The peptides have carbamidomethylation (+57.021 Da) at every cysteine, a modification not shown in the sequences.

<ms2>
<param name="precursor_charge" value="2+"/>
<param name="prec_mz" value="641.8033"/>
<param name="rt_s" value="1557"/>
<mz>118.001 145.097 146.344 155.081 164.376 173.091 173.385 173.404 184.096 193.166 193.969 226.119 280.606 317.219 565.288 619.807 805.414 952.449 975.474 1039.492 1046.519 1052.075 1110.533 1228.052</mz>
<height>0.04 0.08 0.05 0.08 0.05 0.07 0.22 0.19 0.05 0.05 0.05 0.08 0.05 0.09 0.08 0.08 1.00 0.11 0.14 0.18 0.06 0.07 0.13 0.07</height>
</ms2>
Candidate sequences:
1) ATASM(ox)PEFDGLK (90%)
Chemical formula: C55H87N13O20S | Theoretical neutral mass: 1281.5911 Da | Mass error: +0.7 ppm | Intensity explained: 61% | Cleavages seen: 5 of 11 | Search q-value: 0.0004 | Source protein: Leucine-specific-binding protein (livK, A0A0D8FQH3) | Protein positions: 56-67 | Taxon: Ferrimicrobium acidiphilum | Measured neutral mass: 1281.592 Da | Cleavage: one end was not made by the enzyme
Ion assignments:
y3	317.219
y7	805.414
y8	952.449
y9	1039.492
y10	1110.533
b2	173.091
y10-CH4SO	1046.519
b2-H2O	155.081
b3-H2O	226.119
a2	145.097

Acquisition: Sample origin: Ferrimicrobium acidiphilum DSM 19497. The sample: run type: fraction series; strain: DSM 19497; material: cells; fraction: basic reverse phase fraction 01. Proteolysis was carried out with trypsin. The instrument in this experiment was Orbitrap Fusion; ions were fragmented by HCD.